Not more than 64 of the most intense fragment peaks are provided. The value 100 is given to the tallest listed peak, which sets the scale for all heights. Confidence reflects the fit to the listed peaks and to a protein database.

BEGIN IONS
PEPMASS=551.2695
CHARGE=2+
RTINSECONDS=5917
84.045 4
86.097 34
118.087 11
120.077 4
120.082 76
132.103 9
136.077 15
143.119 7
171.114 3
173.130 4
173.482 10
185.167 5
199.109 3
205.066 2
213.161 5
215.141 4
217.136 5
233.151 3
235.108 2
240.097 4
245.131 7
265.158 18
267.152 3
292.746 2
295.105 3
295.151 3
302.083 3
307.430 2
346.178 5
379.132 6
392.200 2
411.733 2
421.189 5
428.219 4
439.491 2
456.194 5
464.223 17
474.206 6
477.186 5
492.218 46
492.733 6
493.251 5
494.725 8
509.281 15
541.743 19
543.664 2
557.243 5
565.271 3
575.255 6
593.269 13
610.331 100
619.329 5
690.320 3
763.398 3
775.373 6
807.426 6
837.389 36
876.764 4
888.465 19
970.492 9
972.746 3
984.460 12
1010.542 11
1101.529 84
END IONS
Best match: SSM[Oxidation]GITPFFV
How sure: firm, 99%
Other possibilities: none
Modifications: oxidation on M3; Molecular formula: C51H76N10O15S; Precursor error: +2.9 ppm; Matched intensity: 61%; Observed mass: 1100.524 Da
Interpreted peaks: y1 +V = 118.09 | y2 +F = 265.16 | y4 +PF = 509.28 | y5 +T = 610.33 | b4 = 379.13 | b5 +I = 492.22 | b6 +T = 593.27 | b7 +P = 690.32 | b8 +F = 837.39 | b9 +F = 984.46 | b5-CH4SO = 428.22 | b5-H2O = 474.21 | b6-H2O = 575.26 | a5 = 464.22 | a6 = 565.27 | int(GI-CO) = 143.12 | int(GI) = 171.11 | int(TP) = 199.11 | int(M[Oxidation]G) = 205.07 | int(IT) = 215.14 | int(PF-CO) = 217.14 | int(PF) = 245.13 | int(TPF) = 346.18 | int(PFF) = 392.20 | int(TPFF) = 493.25 | Imm-L/I = 86.10 | Imm-F = 120.08

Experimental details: Source species: Homo sapiens. Recorded for this sample: run type: fraction series; strain: SK-N-MC expressing HLA-A*02:01; material: cells; health: Ewing sarcoma; treatment: untreated; extract: HLA class I peptides (bb7.2 immunoprecipitation); fraction: 3. Was there a digestion step? No, the peptides were measured without protease treatment. Data were collected on Orbitrap Fusion.